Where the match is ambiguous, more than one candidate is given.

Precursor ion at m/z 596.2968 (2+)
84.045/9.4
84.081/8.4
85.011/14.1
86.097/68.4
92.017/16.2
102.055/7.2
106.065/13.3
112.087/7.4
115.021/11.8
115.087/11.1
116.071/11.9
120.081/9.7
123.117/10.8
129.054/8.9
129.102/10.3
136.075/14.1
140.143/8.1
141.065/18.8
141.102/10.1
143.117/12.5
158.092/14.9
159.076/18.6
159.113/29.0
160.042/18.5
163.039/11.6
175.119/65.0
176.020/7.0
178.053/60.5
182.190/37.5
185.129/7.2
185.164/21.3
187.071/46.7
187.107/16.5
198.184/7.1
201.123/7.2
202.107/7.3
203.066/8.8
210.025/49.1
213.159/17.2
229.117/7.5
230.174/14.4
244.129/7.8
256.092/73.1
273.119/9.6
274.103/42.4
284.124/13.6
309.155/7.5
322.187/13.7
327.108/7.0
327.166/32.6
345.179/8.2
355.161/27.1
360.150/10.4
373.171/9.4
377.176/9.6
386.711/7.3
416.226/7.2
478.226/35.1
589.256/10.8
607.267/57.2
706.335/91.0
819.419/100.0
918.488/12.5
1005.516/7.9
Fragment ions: {"y1": 175.119, "y3": 377.176, "y4": 478.226, "y5": 607.267, "y6": 706.335, "y7": 819.419, "y8": 918.488, "y9": 1005.516, "b2": 187.071, "b3": 274.103, "b4": 373.171, "y1-NH3": 158.092, "y2-NH3": 273.119, "y3-NH3": 360.150, "y5-H2O": 589.256, "b3-H2O": 256.092, "b4-H2O": 355.161, "a2": 159.076, "int(SV-CO)": 159.113, "int(VL-CO)": 185.164, "int(SV)": 187.107, "int(VE-CO)": 201.123, "int(DS)": 203.066, "int(VL)": 213.159, "int(VE)": 229.117, "imm E-H2O": 84.045, "imm L/I": 86.097, "imm E": 102.055, "imm R-NH3": 112.087}
Candidates, best first: {"ADSVLVETSDR": 0.99}
Modified residues: none
Molecular formula: C48H82N14O21
Calculated monoisotopic mass: 1190.5779 Da
Error: +1.0 ppm
Backbone bonds with an ion: 8 of 10
From protein: Enoyl-CoA hydratase (MSMEG_4709, A0R1D1)
Location: 2-12
Protein's organism: Mycolicibacterium smegmatis

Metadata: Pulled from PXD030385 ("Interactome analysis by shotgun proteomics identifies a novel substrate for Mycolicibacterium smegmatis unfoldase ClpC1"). The analysed material came from Mycolicibacterium smegmatis MC2 155. Cleaved with trypsin. Which instrument? Q Exactive.